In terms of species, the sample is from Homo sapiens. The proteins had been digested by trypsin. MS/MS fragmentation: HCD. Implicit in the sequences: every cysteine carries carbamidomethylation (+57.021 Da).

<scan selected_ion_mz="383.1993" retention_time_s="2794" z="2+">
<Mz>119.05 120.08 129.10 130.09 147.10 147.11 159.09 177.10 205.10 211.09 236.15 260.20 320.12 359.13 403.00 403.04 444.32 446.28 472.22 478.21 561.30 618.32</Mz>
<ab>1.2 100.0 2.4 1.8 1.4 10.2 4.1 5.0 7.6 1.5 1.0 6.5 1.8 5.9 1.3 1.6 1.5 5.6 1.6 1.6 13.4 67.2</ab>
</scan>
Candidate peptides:
1) FGN(+0.98)WLK: 99%
Elemental formula: C38H52N8O9 | Theoretical neutral mass: 764.3857 Da | Error: -2.2 ppm | Bonds covered: 5 of 5
Fragment annotation:
m/z 147.11: y(1)+ +K
m/z 260.20: y(2)+ +L
m/z 446.28: y(3)+ +W
m/z 561.30: y(4)+ +N(+0.98)
m/z 618.32: y(5)+ +G
m/z 205.10: b(2)+ +FG
m/z 320.12: b(3)+ +N(+0.98)
m/z 129.10: y(1)-H2O+
m/z 130.09: y(1)-NH3+
m/z 177.10: a(2)+
m/z 359.13: internal GN(+0.98)W
m/z 472.22: internal GN(+0.98)WL
m/z 120.08: imm(F)
m/z 159.09: imm(W)